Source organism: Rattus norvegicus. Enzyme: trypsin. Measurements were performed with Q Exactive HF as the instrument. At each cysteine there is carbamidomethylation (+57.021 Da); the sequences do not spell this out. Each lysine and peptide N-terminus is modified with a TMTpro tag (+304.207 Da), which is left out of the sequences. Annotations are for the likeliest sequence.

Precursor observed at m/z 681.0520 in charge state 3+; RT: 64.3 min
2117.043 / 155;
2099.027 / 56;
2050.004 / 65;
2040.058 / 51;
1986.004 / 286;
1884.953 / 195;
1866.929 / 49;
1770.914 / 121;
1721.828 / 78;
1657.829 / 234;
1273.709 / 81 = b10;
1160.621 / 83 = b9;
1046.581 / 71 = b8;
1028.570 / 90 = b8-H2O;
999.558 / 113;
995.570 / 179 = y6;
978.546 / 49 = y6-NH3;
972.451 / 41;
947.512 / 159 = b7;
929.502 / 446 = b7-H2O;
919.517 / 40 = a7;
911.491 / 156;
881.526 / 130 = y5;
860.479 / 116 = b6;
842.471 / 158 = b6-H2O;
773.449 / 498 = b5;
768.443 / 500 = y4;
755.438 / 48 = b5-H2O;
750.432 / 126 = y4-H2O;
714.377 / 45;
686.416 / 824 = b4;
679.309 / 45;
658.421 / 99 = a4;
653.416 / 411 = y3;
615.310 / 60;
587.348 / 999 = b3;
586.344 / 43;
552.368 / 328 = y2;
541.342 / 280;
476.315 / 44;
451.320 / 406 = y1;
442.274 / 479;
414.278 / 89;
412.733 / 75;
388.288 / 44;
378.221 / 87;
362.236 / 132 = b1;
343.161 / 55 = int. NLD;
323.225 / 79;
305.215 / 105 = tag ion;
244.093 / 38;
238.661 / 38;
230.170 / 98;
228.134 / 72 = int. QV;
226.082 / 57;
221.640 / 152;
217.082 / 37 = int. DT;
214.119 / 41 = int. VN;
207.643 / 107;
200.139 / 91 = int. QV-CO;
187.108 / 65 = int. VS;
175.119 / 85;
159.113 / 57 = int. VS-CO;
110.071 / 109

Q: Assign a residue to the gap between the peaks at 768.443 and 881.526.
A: The gap amounts to 113.083; the matching residue is leucine or isoleucine (L/I) at residue mass 113.084.

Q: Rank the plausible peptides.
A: GPQVSSSVNLDTTK
Probability: 0.99

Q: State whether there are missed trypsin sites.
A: No site was missed.

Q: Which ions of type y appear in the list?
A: y1, y2, y3, y4, y5 and y6.

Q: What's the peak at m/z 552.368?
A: At m/z 552.368: y2, corresponding to the last 2 residues (TK), charge 1+.

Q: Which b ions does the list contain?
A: b1, b3, b4, b5, b6, b7, b8, b9 and b10.